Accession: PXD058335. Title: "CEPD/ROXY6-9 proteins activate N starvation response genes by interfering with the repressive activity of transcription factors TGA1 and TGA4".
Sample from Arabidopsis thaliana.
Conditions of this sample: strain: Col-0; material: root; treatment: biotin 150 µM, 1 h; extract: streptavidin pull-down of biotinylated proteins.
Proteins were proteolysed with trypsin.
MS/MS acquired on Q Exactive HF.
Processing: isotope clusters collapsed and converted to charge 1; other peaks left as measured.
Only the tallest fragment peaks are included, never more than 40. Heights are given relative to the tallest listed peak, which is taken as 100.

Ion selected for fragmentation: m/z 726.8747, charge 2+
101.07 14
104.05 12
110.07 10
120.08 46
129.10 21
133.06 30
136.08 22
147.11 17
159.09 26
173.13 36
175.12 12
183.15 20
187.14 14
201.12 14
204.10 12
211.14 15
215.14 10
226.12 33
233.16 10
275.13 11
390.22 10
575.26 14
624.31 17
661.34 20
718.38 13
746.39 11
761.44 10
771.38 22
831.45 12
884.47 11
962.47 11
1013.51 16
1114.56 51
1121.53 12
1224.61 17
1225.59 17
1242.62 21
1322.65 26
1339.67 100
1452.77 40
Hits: {"LPQTELFSFGWK": "99%"}
Modified residues: none | Monoisotopic mass: 1451.7449 Da | Precursor mass error: -6.9 ppm | Explained intensity: 62% | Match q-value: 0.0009 | Residues whose order the peaks leave open: S8-F9, G10-W11
Annotation:
imm(Q)	101.07
imm(F)	120.08
y1-18	129.10
y1	147.11
imm(W)	159.09
a2	183.15
b2	211.14
internal PQ	226.12
y3	390.22
y5	624.31
y11-18^2	661.34
y6	771.38
y7	884.47
y8	1013.51
y9	1114.56
y10-18	1224.61
y10-17	1225.59
y10	1242.62
y11-17	1322.65
y11	1339.67